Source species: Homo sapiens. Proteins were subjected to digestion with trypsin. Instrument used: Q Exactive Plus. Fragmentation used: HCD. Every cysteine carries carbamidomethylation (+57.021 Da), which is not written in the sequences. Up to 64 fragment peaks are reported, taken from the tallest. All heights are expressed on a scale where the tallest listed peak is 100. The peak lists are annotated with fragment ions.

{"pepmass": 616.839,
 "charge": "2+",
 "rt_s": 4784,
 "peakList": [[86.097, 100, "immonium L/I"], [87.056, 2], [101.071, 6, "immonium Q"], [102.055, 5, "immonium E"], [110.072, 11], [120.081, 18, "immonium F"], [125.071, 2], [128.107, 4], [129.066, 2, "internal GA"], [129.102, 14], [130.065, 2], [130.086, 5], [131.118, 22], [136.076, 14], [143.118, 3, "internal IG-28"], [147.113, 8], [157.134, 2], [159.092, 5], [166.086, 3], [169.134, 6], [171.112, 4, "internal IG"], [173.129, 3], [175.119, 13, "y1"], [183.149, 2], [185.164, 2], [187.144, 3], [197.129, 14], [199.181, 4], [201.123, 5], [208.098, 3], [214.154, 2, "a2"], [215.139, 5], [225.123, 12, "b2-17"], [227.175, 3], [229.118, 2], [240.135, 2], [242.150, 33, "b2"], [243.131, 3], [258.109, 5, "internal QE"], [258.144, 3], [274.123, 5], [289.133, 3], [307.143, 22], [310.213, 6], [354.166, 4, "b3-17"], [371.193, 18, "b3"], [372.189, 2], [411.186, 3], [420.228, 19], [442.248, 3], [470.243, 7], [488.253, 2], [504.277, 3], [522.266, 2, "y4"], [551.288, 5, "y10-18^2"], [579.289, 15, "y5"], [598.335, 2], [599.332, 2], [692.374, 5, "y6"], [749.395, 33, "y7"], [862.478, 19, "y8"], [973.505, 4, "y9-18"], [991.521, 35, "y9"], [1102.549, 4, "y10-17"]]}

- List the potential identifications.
  LQEIGLGAFER
Confidence in the match: 0.99
Alternative assignments: n/a